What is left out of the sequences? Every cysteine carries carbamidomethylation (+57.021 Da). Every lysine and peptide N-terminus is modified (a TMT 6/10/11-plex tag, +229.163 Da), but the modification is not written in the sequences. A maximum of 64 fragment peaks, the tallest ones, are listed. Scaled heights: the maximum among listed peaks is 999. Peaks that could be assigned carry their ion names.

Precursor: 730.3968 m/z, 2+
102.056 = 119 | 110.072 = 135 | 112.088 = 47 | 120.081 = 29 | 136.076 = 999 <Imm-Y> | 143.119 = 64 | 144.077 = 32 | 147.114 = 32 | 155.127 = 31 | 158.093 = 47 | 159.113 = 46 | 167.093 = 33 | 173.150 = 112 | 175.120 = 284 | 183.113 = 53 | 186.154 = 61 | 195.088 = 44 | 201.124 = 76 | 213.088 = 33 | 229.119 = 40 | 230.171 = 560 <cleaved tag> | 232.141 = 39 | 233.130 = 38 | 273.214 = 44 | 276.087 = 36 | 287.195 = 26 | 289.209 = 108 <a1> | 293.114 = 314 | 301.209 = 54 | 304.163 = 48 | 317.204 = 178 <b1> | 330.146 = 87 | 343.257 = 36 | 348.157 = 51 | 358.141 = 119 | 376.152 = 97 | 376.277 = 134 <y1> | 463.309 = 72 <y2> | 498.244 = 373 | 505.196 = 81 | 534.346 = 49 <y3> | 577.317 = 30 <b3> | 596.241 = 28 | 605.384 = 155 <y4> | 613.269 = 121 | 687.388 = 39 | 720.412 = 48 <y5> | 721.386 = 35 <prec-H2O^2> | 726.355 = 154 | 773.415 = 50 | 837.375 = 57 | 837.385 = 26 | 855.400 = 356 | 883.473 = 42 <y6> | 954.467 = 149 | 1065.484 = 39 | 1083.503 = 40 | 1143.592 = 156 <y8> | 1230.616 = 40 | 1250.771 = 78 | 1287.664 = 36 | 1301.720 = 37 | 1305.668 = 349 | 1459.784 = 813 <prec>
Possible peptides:
- SPYYDAASK (0.99)
Precursor error: +2.1 ppm
Stretches of unproven order: P2-Y3

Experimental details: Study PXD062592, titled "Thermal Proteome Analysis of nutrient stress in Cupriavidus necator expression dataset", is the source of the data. The origin of the sample is Cupriavidus necator H16. The study examines how Cupriavidus necator H16 responds to nitrogen limitation, which induces PHA bioplastic production. Cells were grown 48 h in minimal gluconate medium with full or limited ammonium. They were compared by expression proteomics and by TMT-labelled thermal proteome profiling of intact cells across a heat gradient. Sample details: strain: H16; material: cells. The protein sample was treated with trypsin for digestion. The mass spectrometer used for acquisition was Q Exactive. Fragments with a clear isotope pattern were recalculated as singly charged ions.